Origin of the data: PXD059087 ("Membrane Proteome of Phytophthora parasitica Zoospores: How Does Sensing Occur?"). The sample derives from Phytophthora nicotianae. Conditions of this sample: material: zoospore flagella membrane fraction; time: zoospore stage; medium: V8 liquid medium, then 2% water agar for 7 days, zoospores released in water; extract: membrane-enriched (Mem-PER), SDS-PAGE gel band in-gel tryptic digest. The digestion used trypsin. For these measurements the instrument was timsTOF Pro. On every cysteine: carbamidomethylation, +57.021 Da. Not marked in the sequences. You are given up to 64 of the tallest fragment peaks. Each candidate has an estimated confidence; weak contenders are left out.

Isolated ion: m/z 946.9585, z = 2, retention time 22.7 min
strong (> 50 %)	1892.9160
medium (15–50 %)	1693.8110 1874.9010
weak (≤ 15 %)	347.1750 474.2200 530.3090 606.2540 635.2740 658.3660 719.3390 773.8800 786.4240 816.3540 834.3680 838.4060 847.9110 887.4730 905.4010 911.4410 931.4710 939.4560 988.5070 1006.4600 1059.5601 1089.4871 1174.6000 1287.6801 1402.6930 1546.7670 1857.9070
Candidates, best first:
1. AQFGSDLDATTQQQLNR: confident, 99%
Mods: none | Monoisotopic mass: 1891.9024 Da | Share of listed intensity explained: 86% | Bond coverage: 12 of 16 | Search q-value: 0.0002 | Protein: ATP synthase subunit alpha (atp1, A0A222AK68) | Protein positions: 402-418 | Species: Phytophthora nicotianae | Measured neutral mass: 1891.902 Da
Interpreted peaks: 347.18 b_3, 530.31 y_4, 606.25 b_6, 658.37 y_5, 719.34 b_7, 773.88 y_14++, 786.42 y_6, 816.35 b_8-H2O, 834.37 b_8, 838.41 y_15-H2O++, 887.47 y_7, 905.40 b_9, 911.44 y_16++, 988.51 y_8, 1006.46 b_10, 1059.56 y_9, 1089.49 b_11-H2O, 1174.60 y_10, 1287.68 y_11, 1402.69 y_12, 1546.77 y_14, 1693.81 y_15, 1892.92 p